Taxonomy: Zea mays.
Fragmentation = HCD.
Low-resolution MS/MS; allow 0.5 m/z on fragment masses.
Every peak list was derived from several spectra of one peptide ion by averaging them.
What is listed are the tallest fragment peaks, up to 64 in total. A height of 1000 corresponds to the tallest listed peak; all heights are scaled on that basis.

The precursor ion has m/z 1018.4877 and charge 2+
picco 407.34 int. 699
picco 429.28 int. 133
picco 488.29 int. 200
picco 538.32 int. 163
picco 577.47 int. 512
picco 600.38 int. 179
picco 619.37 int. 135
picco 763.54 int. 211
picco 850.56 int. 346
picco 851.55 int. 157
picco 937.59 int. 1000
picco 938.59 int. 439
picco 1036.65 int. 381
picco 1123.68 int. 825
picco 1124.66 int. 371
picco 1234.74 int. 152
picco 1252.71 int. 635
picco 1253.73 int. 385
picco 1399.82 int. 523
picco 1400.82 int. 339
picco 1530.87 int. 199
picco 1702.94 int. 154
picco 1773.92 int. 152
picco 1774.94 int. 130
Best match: YVAGDMFESVSSADAVFLK, probability 99%
PTMs: none
Calculated monoisotopic mass: 2034.9608 Da
Matched intensity: 94%
Bond coverage: 12 of 18
Stretches of unproven order: Y1-V2, G4-D5, A13-D14, A15-V16, F17-K19
Matched peaks:
picco 407.34 int. 699 [y3]
picco 429.28 int. 133 [?]
picco 488.29 int. 200 [b5-H2O]
picco 538.32 int. 163 [?]
picco 577.47 int. 512 [y5]
picco 600.38 int. 179 [?]
picco 619.37 int. 135 [b6-H2O]
picco 763.54 int. 211 [y7]
picco 850.56 int. 346 [y8]
picco 851.55 int. 157 [y8 13C]
picco 937.59 int. 1000 [y9]
picco 938.59 int. 439 [y9 13C]
picco 1036.65 int. 381 [y10]
picco 1123.68 int. 825 [y11]
picco 1124.66 int. 371 [y11 13C]
picco 1234.74 int. 152 [y12-H2O]
picco 1252.71 int. 635 [y12]
picco 1253.73 int. 385 [y12 13C]
picco 1399.82 int. 523 [y13]
picco 1400.82 int. 339 [y13 13C]
picco 1530.87 int. 199 [y14]
picco 1702.94 int. 154 [y16]
picco 1773.92 int. 152 [y17]
picco 1774.94 int. 130 [y17 13C]